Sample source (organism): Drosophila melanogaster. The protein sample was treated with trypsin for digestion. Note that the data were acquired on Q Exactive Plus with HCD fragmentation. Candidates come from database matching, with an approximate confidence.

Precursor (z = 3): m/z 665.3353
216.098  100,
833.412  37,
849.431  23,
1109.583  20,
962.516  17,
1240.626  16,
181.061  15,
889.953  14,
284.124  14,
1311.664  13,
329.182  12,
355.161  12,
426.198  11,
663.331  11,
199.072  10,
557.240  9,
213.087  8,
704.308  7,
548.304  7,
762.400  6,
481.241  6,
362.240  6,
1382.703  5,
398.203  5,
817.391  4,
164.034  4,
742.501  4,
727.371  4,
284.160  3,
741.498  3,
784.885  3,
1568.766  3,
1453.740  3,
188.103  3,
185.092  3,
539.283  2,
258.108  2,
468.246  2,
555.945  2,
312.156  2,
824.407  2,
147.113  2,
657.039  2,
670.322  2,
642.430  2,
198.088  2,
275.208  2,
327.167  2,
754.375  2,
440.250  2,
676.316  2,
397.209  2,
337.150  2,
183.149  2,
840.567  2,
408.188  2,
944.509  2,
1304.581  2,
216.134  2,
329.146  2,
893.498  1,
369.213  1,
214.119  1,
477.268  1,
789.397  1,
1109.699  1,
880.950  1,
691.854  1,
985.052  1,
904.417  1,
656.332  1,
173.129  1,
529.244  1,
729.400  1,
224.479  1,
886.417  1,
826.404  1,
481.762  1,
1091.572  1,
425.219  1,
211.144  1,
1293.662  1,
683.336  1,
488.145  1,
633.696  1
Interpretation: SQLPDAAAMFLSVDADSKK (almost certain)
Modifications: none; Elemental formula: C86H140N22O30S; Monoisotopic mass: 1992.9826 Da; Precursor error: +0.7 ppm; Matched intensity: 82%; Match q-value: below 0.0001; Order not shown by the fragments: S1-Q2
Assigned peaks: 147.11 y(1) | 183.15 int. LP-CO | 185.09 int. PD-CO | 188.10 a(2) | 198.09 b(2)-H2O | 199.07 b(2)-NH3 | 211.14 int. LP | 213.09 int. PD | 214.12 int. AAA | 216.10 b(2) | 216.13 int. SK | 258.11 int. DAA | 275.21 y(2) | 284.12 int. PDA | 312.16 b(3)-NH3 | 329.15 int. DAAA | 329.18 b(3) | 355.16 int. PDAA | 362.24 y(3) | 397.21 int. LPDA | 425.22 y(8)++ | 426.20 int. PDAAA | 477.27 y(4) | 481.76 y(9)++ | 548.30 y(5) | 555.95 y(16)+++ | 557.24 int. PDAAAM | 656.33 y(12)++ | 663.33 y(6) | 683.34 b(7) | 691.85 y(13)++ | 727.37 y(14)++ | 754.38 b(8) | 762.40 y(7) | 784.89 y(15)++ | 824.41 y(16)-H2O++ | 833.41 y(16)++ | 849.43 y(8) | 880.95 y(17)-H2O++ | 889.95 y(17)++ | 944.51 y(9)-H2O | 962.52 y(9) | 1091.57 y(10)-H2O | 1109.58 y(10) | 1240.63 y(11) | 1293.66 y(12)-H2O | 1311.66 y(12) | 1382.70 y(13) | 1453.74 y(14) | 1568.77 y(15)
Looks chimeric with: SDGC[Nethylmaleimide]VVLLLQR, charge 2, m/z 664.36; its peaks: 488.15 b(4) | 642.43 y(5) | 741.50 y(6) | 840.57 y(7)